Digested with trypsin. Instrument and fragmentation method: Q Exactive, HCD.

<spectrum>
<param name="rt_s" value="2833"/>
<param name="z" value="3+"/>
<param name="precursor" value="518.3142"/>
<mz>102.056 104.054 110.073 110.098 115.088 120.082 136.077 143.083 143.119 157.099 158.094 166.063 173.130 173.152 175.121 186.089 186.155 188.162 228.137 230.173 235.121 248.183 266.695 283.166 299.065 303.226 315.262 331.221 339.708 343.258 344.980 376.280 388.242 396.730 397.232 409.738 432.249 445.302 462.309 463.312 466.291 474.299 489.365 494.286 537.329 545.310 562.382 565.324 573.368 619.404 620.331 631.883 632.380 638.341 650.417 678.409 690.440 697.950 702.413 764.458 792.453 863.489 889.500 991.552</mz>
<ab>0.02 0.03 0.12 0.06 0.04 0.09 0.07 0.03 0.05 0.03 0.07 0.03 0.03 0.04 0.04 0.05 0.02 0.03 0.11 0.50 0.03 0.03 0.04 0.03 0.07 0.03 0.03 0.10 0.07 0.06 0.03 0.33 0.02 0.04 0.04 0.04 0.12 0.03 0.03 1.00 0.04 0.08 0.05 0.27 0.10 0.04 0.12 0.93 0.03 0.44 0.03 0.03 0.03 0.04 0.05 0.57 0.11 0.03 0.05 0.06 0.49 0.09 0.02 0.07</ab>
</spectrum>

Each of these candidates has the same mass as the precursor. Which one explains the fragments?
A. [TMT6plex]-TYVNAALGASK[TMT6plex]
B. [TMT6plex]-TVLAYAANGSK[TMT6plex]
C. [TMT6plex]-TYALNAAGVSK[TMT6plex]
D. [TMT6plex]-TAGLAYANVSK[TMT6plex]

Choose C, [TMT6plex]-TYALNAAGVSK[TMT6plex]. b and y ions matched to peaks: 5 for A, 3 for B, 12 for C and 5 for D.

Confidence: confident, 99%
Fragment matches:
m/z 463.31: y2
m/z 565.32: b3
m/z 678.41: b4
m/z 230.17: whole tag
m/z 792.45: b5
m/z 619.40: y4
m/z 376.28: y1
m/z 494.29: b2
m/z 562.38: y3
m/z 228.14: internal-LN
m/z 690.44: y5
m/z 331.22: b1
m/z 537.33: a3
m/z 863.49: b6
m/z 158.09: internal-NA-CO
m/z 136.08: imm Y
m/z 991.55: b8
m/z 764.46: a5
m/z 650.42: a4
m/z 186.09: internal-NA
m/z 115.09: internal-AA-CO
m/z 466.29: a2
m/z 303.23: a1
m/z 157.10: internal-GV
m/z 143.08: internal-AA
m/z 445.30: y2-H2O